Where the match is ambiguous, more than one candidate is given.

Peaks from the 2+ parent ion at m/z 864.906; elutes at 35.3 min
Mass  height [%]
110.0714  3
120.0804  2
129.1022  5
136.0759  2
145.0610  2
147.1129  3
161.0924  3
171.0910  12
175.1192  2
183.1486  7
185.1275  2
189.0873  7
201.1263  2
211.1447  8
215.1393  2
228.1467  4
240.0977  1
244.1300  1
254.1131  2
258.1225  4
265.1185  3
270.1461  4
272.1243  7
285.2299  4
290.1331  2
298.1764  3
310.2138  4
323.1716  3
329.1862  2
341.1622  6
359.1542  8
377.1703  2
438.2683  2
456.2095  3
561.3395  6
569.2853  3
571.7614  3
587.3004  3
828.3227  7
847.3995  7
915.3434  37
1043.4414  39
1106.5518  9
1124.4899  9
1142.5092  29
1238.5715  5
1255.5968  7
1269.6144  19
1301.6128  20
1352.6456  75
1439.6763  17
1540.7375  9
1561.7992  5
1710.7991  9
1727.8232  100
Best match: TSTSPIVKSFNRNEC(mmts), near certain, 99%
Intensity explained: 56%
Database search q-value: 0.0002
Observed mass: 1727.797 Da
Marked peaks: [(828.3227, "y6"), (915.3434, "y7"), (1043.4414, "y8"), (1142.5092, "y9"), (571.7614, "y9^2"), (1255.5968, "y10"), (1352.6456, "y11"), (1439.6763, "y12"), (1540.7375, "y13"), (189.0873, "b2"), (290.1331, "b3"), (377.1703, "b4"), (587.3004, "b6"), (1561.7992, "b14"), (1124.4899, "y9-H2O"), (1238.5715, "y10-NH3"), (272.1243, "b3-H2O"), (359.1542, "b4-H2O"), (456.2095, "b5-H2O"), (569.2853, "b6-H2O"), (161.0924, "a2"), (183.1486, "int. PI-CO"), (211.1447, "int. PI"), (298.1764, "int. SPI"), (310.2138, "int. PIV"), (120.0804, "imm(F)")]

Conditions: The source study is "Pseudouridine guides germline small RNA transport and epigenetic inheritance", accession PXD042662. In terms of species, the sample is from Arabidopsis thaliana. Conditions of this sample: extract: anti-GFP immunoprecipitation. Proteolysis: trypsin. The instrument was Orbitrap Exploris 480.